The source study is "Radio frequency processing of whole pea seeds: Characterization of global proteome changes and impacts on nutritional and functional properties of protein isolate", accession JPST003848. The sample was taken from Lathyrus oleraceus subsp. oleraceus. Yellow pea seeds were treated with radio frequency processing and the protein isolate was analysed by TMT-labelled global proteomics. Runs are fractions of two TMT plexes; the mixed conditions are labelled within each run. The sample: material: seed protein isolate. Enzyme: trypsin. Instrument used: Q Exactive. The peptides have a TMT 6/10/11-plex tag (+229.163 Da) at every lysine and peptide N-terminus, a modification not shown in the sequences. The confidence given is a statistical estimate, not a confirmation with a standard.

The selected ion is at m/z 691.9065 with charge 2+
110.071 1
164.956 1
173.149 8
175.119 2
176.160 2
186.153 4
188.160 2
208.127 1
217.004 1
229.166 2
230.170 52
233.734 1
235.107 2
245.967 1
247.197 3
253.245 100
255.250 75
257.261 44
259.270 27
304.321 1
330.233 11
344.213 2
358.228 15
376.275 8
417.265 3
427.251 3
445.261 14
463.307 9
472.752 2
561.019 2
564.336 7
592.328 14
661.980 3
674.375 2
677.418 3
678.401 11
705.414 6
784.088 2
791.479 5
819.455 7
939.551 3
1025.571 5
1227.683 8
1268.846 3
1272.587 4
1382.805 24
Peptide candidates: {"QSFLNTSK": "confident, 99%"}
Modified residues: only the fixed ones; Chemical formula: C56[13C]8H105N13[15N]2O18; Theoretical neutral mass: 1381.7971 Da; Precursor error: +1.0 ppm; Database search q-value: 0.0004; Species: Pisum sativum; Order taken from the database: none
Fragment ions: [(376.275, "y1"), (463.307, "y2"), (678.401, "y4"), (791.479, "y5"), (358.228, "b1"), (445.261, "b2"), (592.328, "b3"), (705.414, "b4"), (819.455, "b5"), (427.251, "b2-18"), (330.233, "a1"), (417.265, "a2"), (564.336, "a3"), (677.418, "a4"), (1382.805, "precursor"), (230.170, "whole tag")]